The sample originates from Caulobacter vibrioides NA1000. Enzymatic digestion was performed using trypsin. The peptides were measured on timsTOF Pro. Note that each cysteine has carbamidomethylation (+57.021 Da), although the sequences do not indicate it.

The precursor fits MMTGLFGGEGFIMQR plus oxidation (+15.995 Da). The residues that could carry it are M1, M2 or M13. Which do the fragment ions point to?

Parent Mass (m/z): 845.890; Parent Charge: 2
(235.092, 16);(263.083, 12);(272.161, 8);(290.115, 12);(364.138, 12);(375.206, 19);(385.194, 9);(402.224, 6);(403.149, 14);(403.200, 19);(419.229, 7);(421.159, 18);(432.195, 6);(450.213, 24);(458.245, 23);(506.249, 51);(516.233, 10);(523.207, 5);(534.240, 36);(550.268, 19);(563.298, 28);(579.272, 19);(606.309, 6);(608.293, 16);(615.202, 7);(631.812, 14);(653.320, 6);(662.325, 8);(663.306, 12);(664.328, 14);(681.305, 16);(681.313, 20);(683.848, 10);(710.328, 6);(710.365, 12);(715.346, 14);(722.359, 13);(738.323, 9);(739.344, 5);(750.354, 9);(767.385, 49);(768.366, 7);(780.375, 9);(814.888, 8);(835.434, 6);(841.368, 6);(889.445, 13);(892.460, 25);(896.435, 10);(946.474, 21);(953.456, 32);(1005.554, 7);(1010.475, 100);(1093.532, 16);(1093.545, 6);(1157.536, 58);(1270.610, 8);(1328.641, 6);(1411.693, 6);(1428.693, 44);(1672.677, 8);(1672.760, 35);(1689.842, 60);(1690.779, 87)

Take y6 at 767.385, y9 at 1010.475 and y10 at 1157.536: this evidence fits M13 and not M2. There is a fit between y6 at 767.385, y9 at 1010.475 and y10 at 1157.536 and M13, and none between y6 at 767.385, y9 at 1010.475 and y10 at 1157.536 and M1. The peptide is MMTGLFGGEGFIM(ox)QR, with the modification on M13.

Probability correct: 99%
Interpreted peaks: 235.092: a2 | 272.161: internal-TGL | 290.115: internal-MTG | 364.138: b3 | 375.206: internal-GLFG | 403.149: b4-H2O | 403.200: internal-MTGL | 419.229: internal-TGLF | 421.159: b4 | 450.213: y3 | 506.249: a5 | 516.233: b5-H2O | 534.240: b5 | 563.298: y4 | 579.272: y10++ | 653.320: a6 | 663.306: b6-H2O | 664.328: y12++ | 681.313: b6 | 710.365: y5 | 738.323: b7 | 750.354: y6-NH3 | 767.385: y6 | 780.375: y14++ | 896.435: y7 | 946.474: y9-CH4SO | 953.456: y8 | 1010.475: y9 | 1093.545: y10-CH4SO | 1157.536: y10 | 1270.610: y11 | 1411.693: y13-NH3 | 1428.693: y13 | 1690.779: p